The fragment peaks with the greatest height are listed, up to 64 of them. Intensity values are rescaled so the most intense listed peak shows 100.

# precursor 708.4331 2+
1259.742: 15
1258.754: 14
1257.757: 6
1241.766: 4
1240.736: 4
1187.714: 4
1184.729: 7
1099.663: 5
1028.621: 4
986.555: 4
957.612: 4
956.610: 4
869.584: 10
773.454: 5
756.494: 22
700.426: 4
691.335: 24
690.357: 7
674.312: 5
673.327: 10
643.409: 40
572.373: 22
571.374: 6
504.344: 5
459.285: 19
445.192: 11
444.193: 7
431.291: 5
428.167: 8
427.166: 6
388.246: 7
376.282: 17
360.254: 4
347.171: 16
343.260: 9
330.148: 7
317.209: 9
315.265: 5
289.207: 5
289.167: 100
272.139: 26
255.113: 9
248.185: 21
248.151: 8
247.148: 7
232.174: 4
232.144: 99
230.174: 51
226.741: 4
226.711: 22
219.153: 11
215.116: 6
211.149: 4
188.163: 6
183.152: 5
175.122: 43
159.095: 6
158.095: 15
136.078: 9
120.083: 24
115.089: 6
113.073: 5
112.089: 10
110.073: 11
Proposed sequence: [TMT6plex]-SAALAILSLN[Deamidated]GR (confidence 0.99)
Modified residues: a TMT 6/10/11-plex tag on the N-terminus and deamidation on N10 | Share of listed intensity explained: 48% | Backbone bonds with an ion: 11 of 11 | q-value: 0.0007 | Order not fixed by the main ion series: none
Peak labels:
1259.742: 15 [unknown]
1258.754: 14 [unknown]
1257.757: 6 [unknown]
1241.766: 4 [b11]
1240.736: 4 [unknown]
1187.714: 4 [unknown]
1184.729: 7 [b10]
1099.663: 5 [y11]
1028.621: 4 [y10]
986.555: 4 [unknown]
957.612: 4 [b8 isotope]
956.610: 4 [b8]
869.584: 10 [b7]
773.454: 5 [y7]
756.494: 22 [b6]
700.426: 4 [unknown]
691.335: 24 [unknown]
690.357: 7 [unknown]
674.312: 5 [unknown]
673.327: 10 [unknown]
643.409: 40 [b5]
572.373: 22 [b4]
571.374: 6 [unknown]
504.344: 5 [unknown]
459.285: 19 [b3]
445.192: 11 [unknown]
444.193: 7 [unknown]
431.291: 5 [a3]
428.167: 8 [unknown]
427.166: 6 [unknown]
388.246: 7 [b2]
376.282: 17 [unknown]
360.254: 4 [a2]
347.171: 16 [y3]
343.260: 9 [unknown]
330.148: 7 [y3-NH3]
317.209: 9 [b1]
315.265: 5 [unknown]
289.207: 5 [a1]
289.167: 100 [unknown]
272.139: 26 [unknown]
255.113: 9 [unknown]
248.185: 21 [unknown]
248.151: 8 [unknown]
247.148: 7 [unknown]
232.174: 4 [unknown]
232.144: 99 [y2]
230.174: 51 [whole tag]
226.741: 4 [unknown]
226.711: 22 [unknown]
219.153: 11 [unknown]
215.116: 6 [y2-NH3]
211.149: 4 [unknown]
188.163: 6 [unknown]
183.152: 5 [unknown]
175.122: 43 [y1]
159.095: 6 [unknown]
158.095: 15 [y1-NH3]
136.078: 9 [unknown]
120.083: 24 [unknown]
115.089: 6 [unknown]
113.073: 5 [unknown]
112.089: 10 [imm. R-NH3]
110.073: 11 [unknown]

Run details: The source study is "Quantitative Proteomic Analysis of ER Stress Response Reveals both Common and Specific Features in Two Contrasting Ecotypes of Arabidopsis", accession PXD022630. Sample organism: Arabidopsis thaliana. Sample conditions: material: whole seedlings. The digest was prepared with trypsin. Acquisition details: instrument Q Exactive, fragmentation HCD.